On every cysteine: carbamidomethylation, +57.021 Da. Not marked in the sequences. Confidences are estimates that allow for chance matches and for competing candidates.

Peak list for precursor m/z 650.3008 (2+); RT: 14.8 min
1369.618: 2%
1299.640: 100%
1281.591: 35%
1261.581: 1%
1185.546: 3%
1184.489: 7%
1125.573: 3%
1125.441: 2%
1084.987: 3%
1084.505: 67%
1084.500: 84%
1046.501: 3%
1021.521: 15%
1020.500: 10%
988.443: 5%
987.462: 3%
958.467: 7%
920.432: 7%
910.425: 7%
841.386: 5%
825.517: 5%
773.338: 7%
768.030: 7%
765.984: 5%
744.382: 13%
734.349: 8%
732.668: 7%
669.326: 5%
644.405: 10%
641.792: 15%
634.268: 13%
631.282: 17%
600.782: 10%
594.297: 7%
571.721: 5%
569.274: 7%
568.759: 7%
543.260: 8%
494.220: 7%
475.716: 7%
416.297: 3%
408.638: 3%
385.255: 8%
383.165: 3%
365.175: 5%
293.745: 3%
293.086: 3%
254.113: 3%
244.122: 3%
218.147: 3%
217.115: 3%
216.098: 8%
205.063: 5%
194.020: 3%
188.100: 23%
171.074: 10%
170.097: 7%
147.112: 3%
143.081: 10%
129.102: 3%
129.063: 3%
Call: NTPENLHEM[+15.9949]AK (confidence 99%)
Modifications: oxidation on M9 | Elemental formula: C53H86N16O20S | Explained intensity: 29% | Protein match: Endoribonuclease LACTB2 (LACTB2, Q53H82) | Location: 248-258 | Organism: Homo sapiens
Fragment annotation: 129.102: y1-H2O, 147.112: y1, 188.100: a2, 216.098: b2, 218.147: y2, 494.220: y4, 631.282: y5, 641.792: precursor-NH3++, 669.326: b6, 744.382: y6, 841.386: y7-NH3, 987.462: y8, 1020.500: y9-CH4SO, 1084.505: y9, 1185.546: y10

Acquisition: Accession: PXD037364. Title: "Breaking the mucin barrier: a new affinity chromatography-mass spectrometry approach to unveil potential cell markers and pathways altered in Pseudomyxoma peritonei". Species listed for the study: Homo sapiens and Trypanosoma cruzi cruzi. Proteins were proteolysed with trypsin. Instrument for these spectra: TripleTOF 6600.